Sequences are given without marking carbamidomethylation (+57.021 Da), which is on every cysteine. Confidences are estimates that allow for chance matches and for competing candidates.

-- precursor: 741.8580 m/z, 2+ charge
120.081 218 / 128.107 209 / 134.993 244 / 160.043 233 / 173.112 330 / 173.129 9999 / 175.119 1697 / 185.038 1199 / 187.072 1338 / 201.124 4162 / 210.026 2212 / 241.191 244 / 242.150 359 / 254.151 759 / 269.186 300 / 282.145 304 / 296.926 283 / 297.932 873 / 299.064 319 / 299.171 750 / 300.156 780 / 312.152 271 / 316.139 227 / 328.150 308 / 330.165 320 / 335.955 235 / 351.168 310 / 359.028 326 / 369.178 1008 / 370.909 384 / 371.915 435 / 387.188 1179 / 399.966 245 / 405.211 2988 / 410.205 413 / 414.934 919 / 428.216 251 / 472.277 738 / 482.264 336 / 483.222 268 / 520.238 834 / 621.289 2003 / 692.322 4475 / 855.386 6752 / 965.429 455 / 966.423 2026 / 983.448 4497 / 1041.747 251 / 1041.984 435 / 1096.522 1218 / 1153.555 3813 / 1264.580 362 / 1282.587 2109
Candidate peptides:
1) SIEGLQYATDTER - 0.99
Modifications: none
Elemental formula: C62H99N17O25
Theoretical neutral mass: 1481.6998 Da
Mass error: +1.1 ppm
Bond coverage: 10 of 12
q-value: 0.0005
Neutral mass: 1481.701 Da
Order not shown by the fragments: S1-I2, T11-E12
Labelled peaks:
  175.12 y(1)
  405.21 y(3)
  520.24 y(4)
  621.29 y(5)
  692.32 y(6)
  855.39 y(7)
  983.45 y(8)
  1096.52 y(9)
  1153.56 y(10)
  1282.59 y(11)
  201.12 b(2)
  330.17 b(3)
  387.19 b(4)
  965.43 y(8)-H2O
  966.42 y(8)-NH3
  483.22 y(8)-H2O 2+
  1264.58 y(11)-H2O
  312.15 b(3)-H2O
  369.18 b(4)-H2O
  482.26 b(5)-H2O
  173.13 a(2)
  187.07 int(EG)
  242.15 int(LQ)
  282.15 int(IEG-H2O)
  299.17 int(GLQ)
  300.16 int(IEG)
  428.22 int(EGLQ)

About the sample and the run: The digestion used trypsin. Tandem mass spectra were obtained on Q Exactive HF by means of HCD fragmentation.